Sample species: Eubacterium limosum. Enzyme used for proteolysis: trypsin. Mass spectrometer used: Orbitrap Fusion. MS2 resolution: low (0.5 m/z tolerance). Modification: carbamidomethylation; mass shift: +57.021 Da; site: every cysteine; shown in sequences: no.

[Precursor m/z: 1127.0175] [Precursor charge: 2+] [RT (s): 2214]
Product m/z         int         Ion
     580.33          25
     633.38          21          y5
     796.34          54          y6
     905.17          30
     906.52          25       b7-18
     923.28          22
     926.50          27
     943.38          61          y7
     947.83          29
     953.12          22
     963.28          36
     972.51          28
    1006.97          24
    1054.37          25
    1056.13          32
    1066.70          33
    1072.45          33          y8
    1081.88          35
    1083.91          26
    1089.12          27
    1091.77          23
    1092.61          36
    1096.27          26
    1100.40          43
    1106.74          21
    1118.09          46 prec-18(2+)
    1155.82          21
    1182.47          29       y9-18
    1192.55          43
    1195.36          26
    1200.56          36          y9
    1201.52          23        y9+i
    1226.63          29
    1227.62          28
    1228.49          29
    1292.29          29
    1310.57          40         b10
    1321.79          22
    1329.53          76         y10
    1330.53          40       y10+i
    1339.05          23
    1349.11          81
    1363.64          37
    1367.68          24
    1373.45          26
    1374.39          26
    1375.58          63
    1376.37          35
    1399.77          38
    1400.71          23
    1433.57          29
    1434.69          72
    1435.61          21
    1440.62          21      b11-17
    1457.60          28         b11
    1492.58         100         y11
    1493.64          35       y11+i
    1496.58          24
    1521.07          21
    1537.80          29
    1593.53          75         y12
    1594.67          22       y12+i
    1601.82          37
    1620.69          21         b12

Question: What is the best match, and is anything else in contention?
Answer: LLCCLTYEQEFYEEVTR (prob. 99%)

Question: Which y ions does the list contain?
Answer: y5, y6, y7, y8, y9, y10, y11 and y12.

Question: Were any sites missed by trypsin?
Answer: It has none.

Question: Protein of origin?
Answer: Stage 0 sporulation protein (B2M23_02990, A0AAC9QRZ4), residues 202 to 218 (not unique: other genes encoding it, 1).

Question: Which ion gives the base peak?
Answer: m/z 1492.58 is assigned as y11, that is, the last 11 residues (YEQEFYEEVTR), charge 1+.